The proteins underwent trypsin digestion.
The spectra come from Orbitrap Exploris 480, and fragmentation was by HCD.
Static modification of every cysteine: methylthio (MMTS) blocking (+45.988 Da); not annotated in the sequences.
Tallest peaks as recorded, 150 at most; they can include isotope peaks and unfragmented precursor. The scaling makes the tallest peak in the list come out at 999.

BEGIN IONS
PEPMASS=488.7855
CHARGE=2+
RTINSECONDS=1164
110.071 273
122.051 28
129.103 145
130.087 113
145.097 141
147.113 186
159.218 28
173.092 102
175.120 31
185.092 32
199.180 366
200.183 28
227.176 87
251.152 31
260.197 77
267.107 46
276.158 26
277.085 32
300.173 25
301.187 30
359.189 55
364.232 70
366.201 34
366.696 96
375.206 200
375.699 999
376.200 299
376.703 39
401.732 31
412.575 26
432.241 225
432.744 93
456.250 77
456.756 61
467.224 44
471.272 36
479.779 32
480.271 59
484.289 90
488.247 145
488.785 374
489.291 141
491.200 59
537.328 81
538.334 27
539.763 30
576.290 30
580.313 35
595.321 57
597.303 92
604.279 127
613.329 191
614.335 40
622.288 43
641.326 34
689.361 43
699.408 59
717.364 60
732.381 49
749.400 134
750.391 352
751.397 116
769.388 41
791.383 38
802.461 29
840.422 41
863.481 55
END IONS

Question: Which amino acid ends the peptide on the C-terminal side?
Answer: K, that is, lysine.

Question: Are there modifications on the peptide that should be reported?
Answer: No, none.

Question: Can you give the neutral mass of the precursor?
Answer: First m/z − 1.00728, then × 2: 975.556 Da.

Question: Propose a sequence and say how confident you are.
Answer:
  LLHESHLK: 99%

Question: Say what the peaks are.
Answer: Imm-H 110.071, y1-H2O 129.103, y1-NH3 130.087, y1 147.113, a2 199.180, a2 iso1 200.183, b2 227.176, int. LH 251.152, y2 260.197, int. HE 267.107, b6(2+) 359.189, b3 364.232, y6-H2O(2+) 366.696, y6(2+) 375.699, y6(2+) iso1 376.200, y6(2+) iso2 376.703, y7(2+) 432.241, y7(2+) iso1 432.744, int. LHES 467.224, prec-H2O(2+) 479.779, prec-NH3(2+) 480.271, y4 484.289, prec(2+) 488.785, prec(2+) iso1 489.291, int. HESH 491.200, b5 580.313, y5-H2O 595.321, y5 613.329, y5 iso1 614.335, b6 717.364, y6-H2O 732.381, y6 750.391, y6 iso1 751.397, y7 863.481

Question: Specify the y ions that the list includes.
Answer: y1, y2, y4, y5, y6 and y7.

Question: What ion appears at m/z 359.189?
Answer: m/z 359.189 is labelled b6(2+), which refers to the first 6 residues (LLHESH), charge 2+.

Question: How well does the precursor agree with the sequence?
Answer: Error in ppm: +6.4 (calculated m/z 488.7824).

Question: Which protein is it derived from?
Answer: Anoctamin (Ano6, A0A8I6AA94), residues 899 to 906.